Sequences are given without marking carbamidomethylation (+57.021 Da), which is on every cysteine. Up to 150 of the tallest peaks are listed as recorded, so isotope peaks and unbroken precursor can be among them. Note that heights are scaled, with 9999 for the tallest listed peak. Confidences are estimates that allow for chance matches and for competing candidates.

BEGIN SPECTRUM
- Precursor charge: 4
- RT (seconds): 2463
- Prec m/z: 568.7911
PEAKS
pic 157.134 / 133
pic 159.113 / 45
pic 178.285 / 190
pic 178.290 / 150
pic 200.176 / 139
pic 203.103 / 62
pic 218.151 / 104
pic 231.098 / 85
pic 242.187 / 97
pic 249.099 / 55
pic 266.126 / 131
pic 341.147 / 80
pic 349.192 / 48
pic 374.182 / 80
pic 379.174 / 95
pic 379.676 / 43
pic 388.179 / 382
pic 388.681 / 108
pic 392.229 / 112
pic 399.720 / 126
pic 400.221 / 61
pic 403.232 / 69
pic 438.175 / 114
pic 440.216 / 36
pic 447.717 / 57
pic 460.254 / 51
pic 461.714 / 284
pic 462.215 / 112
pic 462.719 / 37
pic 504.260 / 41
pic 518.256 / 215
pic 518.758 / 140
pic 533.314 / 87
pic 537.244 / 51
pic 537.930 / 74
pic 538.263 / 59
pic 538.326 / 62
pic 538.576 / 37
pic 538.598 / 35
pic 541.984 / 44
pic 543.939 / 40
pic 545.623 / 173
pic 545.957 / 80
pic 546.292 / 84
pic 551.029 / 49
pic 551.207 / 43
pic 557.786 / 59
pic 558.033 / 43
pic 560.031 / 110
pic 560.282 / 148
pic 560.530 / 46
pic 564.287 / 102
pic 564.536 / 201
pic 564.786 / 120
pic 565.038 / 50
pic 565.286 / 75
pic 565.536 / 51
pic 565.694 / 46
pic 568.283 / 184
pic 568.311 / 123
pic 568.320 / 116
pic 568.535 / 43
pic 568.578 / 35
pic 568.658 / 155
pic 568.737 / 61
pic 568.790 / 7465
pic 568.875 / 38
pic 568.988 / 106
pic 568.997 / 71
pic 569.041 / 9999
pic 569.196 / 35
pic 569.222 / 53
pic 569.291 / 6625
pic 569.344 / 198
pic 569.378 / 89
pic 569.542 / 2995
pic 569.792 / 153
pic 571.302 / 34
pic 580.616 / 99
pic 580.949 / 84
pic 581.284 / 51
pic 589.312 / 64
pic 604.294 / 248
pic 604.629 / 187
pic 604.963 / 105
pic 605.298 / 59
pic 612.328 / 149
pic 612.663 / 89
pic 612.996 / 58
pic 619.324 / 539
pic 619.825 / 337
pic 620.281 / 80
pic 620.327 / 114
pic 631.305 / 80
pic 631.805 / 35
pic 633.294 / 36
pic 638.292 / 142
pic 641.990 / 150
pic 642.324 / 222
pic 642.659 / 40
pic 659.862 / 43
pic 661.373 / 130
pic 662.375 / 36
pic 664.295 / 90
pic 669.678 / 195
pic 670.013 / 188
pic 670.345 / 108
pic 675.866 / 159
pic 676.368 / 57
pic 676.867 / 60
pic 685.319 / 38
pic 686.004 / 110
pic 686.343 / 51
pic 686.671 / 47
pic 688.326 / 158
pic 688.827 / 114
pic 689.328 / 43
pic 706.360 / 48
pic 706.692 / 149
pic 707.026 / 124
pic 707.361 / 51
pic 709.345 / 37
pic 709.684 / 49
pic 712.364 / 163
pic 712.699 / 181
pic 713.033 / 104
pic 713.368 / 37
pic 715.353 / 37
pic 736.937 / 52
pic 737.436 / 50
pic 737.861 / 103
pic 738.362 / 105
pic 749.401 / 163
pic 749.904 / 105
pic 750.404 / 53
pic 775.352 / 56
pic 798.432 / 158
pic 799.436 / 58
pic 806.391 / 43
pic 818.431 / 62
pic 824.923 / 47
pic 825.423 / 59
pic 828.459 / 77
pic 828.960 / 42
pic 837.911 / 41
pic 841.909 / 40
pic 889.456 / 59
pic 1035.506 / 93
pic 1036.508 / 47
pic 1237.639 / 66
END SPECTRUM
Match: HQGDVTHFLPENVHQALMAK
Estimated confidence: 0.99
Not ruled out: none close
Modifications: none
Mass error: +5.9 ppm
Share of listed intensity explained: 40%
Precursor neutral mass: 2271.135 Da
Fragment matches: y2 at 218.151 | b2-NH3 at 249.099 | b2 at 266.126 | PEN internal at 341.147 | y3 at 349.192 | b7-H2O^2 at 379.174 | b7-H2O^2+i at 379.676 | b7^2 at 388.179 | b7^2+i at 388.681 | y7^2 at 399.720 | y7^2+i at 400.221 | b4 at 438.175 | PENV internal at 440.216 | b8^2 at 461.714 | b8^2+i at 462.215 | b8^2+2i at 462.719 | b9^2 at 518.256 | b9^2+i at 518.758 | y5 at 533.314 | b5 at 537.244 | b14^3 at 537.930 | b14^3+i at 538.263 | b14^3+2i at 538.598 | y14^3 at 545.623 | y14^3+i at 545.957 | y14^3+2i at 546.292 | parent-H2O^4 at 564.287 | parent-NH3^4 at 564.536 | parent-NH3^4+i at 564.786 | parent-NH3^4+2i at 565.038 | parent-NH3^4+3i at 565.286 | parent^4 at 568.790 | b15^3 at 580.616 | b15^3+i at 580.949 | b15^3+2i at 581.284 | b16^3 at 604.294 | b16^3+i at 604.629 | b16^3+2i at 604.963 | b16^3+3i at 605.298 | y16^3 at 612.328 | y16^3+i at 612.663 | y16^3+2i at 612.996 | y11^2 at 619.324 | y11^2+i at 619.825 | b6-H2O at 620.281 | y11^2+2i at 620.327 | b11^2 at 631.305 | b11^2+i at 631.805 | b6 at 638.292 | b17^3 at 641.990 | b17^3+i at 642.324 | b17^3+2i at 642.659 | y6 at 661.373 | y6+i at 662.375 | y18^3 at 669.678 | y18^3+i at 670.013 | y18^3+2i at 670.345 | y12^2 at 675.866 | y12^2+i at 676.368 | y12^2+2i at 676.867 | b12^2 at 688.326 | b12^2+i at 688.827 | b12^2+2i at 689.328 | b19^3 at 709.345 | b19^3+i at 709.684 | y19^3 at 712.364 | y19^3+i at 712.699 | y19^3+2i at 713.033 | y19^3+3i at 713.368 | b13^2 at 737.861 | b13^2+i at 738.362 | y13^2 at 749.401 | y13^2+i at 749.904 | y13^2+2i at 750.404 | b7 at 775.352 | y7 at 798.432 | y7+i at 799.436 | b14^2 at 806.391 | b9 at 1035.506 | b9+i at 1036.508 | y11 at 1237.639

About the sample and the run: organism=Escherichia coli. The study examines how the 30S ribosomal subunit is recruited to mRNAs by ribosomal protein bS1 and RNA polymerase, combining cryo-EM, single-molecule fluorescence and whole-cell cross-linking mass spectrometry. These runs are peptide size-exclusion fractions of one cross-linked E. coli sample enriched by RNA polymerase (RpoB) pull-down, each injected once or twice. Conditions of this sample: fraction: peptide SEC fraction 8. The digesting enzyme was trypsin. Fragment spectra were generated by HCD and measured on Orbitrap Fusion Lumos.